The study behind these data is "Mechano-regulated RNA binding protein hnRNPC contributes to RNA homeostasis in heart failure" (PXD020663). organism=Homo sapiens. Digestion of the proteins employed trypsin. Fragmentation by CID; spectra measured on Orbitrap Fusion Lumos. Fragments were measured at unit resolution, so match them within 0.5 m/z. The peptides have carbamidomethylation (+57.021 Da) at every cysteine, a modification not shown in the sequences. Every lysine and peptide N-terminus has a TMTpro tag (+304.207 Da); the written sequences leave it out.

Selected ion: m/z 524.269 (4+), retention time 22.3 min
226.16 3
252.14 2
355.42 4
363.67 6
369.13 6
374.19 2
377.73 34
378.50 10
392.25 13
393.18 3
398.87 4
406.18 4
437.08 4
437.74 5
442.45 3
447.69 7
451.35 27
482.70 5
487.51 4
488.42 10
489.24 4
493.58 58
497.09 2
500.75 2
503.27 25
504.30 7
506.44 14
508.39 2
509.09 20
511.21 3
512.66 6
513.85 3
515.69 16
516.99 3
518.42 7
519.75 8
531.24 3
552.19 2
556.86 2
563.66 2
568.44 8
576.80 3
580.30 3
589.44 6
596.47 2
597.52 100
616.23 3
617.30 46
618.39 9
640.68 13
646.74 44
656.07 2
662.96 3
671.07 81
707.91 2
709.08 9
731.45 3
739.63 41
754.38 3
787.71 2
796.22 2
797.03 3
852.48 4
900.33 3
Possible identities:
* SPQHFHRPGNEPSSGR (confident)
Modified residues: only the fixed ones
Theoretical neutral mass: 2093.0476 Da
Bond coverage: 10 of 15
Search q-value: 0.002
Protein: Actin-binding LIM protein 1 (ABLIM1, O14639)
Species: Homo sapiens
Observed mass: 2093.047 Da
Residues the ladder does not order: P2-Q3, H6-R7, G9-N10, S13-G15
Peaks accounted for: 377.73 -> b4++ | 392.25 -> b1+ | 393.18 -> b1+ M+1 | 406.18 -> y4+ | 488.42 -> b10+++ | 493.58 -> y13+++ | 503.27 -> y5+ | 504.30 -> y5+ M+1 | 568.44 -> y15+++ | 597.52 -> y11++ | 617.30 -> b3+ | 618.39 -> b3+ M+1 | 640.68 -> b15+++ | 646.74 -> b8++ | 671.07 -> y12++ | 739.63 -> y13++ | 754.38 -> b4+ | 900.33 -> y9+